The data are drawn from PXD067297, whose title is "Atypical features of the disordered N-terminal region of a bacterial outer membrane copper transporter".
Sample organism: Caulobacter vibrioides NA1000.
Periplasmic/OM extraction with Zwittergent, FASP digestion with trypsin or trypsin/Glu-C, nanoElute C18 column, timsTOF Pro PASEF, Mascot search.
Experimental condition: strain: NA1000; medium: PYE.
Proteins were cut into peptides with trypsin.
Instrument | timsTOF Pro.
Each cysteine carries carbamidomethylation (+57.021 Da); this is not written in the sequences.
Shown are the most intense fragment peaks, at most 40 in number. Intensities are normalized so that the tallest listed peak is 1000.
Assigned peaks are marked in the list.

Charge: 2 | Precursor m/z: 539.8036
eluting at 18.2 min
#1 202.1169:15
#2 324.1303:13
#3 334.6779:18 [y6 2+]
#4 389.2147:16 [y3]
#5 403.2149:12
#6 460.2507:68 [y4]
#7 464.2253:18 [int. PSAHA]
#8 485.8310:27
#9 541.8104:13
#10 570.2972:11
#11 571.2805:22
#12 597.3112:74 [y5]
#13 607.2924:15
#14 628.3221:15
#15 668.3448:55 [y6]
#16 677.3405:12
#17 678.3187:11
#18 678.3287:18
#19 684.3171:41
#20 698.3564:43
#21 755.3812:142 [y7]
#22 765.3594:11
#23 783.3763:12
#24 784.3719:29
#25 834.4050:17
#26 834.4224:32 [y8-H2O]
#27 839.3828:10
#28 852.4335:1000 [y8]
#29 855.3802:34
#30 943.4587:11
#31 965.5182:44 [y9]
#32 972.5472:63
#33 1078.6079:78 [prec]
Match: LLPSAHAVDR
Match probability: 99%
Modified residues: none; Theoretical neutral mass: 1077.5931 Da; Error: -0.4 ppm; Intensity explained: 77%; Bond coverage: 7 of 9; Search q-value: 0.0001; Protein match: Phosphotransferase family protein (CCNA_00301, A0A0H3C4Z9); Protein positions: 78-87; Neutral mass: 1077.593 Da